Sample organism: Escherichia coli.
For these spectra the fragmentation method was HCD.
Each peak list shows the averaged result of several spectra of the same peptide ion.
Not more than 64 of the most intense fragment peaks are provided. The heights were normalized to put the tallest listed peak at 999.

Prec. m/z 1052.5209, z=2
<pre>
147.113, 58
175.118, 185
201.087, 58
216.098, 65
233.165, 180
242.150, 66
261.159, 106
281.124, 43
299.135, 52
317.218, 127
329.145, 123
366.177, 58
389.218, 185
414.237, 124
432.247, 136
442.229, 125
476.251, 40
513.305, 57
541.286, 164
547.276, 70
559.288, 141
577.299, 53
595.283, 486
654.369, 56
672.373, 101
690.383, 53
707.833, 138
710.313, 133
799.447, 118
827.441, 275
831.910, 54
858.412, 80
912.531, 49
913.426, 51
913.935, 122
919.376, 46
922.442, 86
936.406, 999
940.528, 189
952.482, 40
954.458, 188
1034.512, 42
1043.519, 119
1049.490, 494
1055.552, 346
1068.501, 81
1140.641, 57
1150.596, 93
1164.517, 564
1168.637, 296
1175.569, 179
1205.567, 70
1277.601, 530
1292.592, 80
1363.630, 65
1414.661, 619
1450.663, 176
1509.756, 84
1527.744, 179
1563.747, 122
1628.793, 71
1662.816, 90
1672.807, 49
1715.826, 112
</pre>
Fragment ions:
m/z 175.118: y1
m/z 216.098: QS internal
m/z 233.165: a2
m/z 242.150: IQ internal
m/z 261.159: b2
m/z 366.177: HLD internal
m/z 389.218: b3
m/z 476.251: b4
m/z 559.288: b5-18
m/z 577.299: b5
m/z 595.283: y4
m/z 672.373: b6-18
m/z 690.383: b6
m/z 707.833: y11^2
m/z 710.313: y5
m/z 799.447: a7
m/z 827.441: b7
m/z 858.412: y14^2
m/z 912.531: a8
m/z 913.935: y15-17^2
m/z 919.376: y7-17
m/z 922.442: y15^2
m/z 936.406: y7
m/z 940.528: b8
m/z 1043.519: precursor-18^2
m/z 1049.490: y8
m/z 1055.552: b9
m/z 1140.641: a10
m/z 1164.517: y9
m/z 1168.637: b10
m/z 1277.601: y10
m/z 1414.661: y11
m/z 1509.756: b13
m/z 1527.744: y12
m/z 1628.793: y13
m/z 1715.826: y14
Rank 1: FIQSTLHLDIPEDYQER (confidence 0.99)
Modifications: none
Monoisotopic mass: 2103.0273 Da
Share of listed intensity explained: 74%
Bonds covered: 12 of 16
From protein: Methionine import ATP-binding protein MetN (metN, P30750)
Order not shown by the fragments: F1-I2, P11-E12, Y14-E16